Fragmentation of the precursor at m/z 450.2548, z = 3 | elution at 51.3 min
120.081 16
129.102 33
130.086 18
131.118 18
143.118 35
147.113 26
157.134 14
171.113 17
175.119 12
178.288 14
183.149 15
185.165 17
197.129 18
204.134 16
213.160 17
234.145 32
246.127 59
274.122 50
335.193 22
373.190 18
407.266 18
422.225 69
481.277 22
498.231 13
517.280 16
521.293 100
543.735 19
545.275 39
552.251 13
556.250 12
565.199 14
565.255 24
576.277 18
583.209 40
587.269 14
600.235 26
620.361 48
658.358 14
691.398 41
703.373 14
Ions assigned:
ion	m/z
y1	147.113
y2	234.145
y3	335.193
y4	422.225
y5	521.293
y6	620.361
y7	691.398
b6	545.275
b7	658.358
y1-H2O	129.102
y1-NH3	130.086
b6-CH4SO	481.277
a6	517.280
Sequence: VM(+15.99)AGLGIAVVSTSK
Estimated confidence: 98%
Mods: oxidation on M2 | Theoretical neutral mass: 1347.7432 Da | Bond coverage: 8 of 13 | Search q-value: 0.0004 | Taxon: Escherichia coli

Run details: The sample derives from Escherichia coli. The study develops and validates false-discovery-rate estimation for protein-protein interactions identified by crosslinking mass spectrometry in E. coli. In this dataset, complexes affinity-purified from E. coli K12 strains with endogenously SPA-tagged RpoB, NusG or YacL were crosslinked with the photoactivatable crosslinker sulfo-SDA. Crosslinked peptides were separated by size exclusion and acquired per fraction in duplicate injections to map the binding site of YacL on RNA polymerase. Conditions of this sample: run type: fraction series; strain: K12; material: affinity pull-down eluate from cell lysate; genotype: SPA-tagged nusG; treatment: anti-FLAG pull-down, bait NusG; extract: sulfo-SDA crosslinked tryptic peptides, peptide size exclusion fraction; fraction: SEC fraction 10. Proteins were cut into peptides with trypsin. Acquisition was done on Orbitrap Fusion Lumos.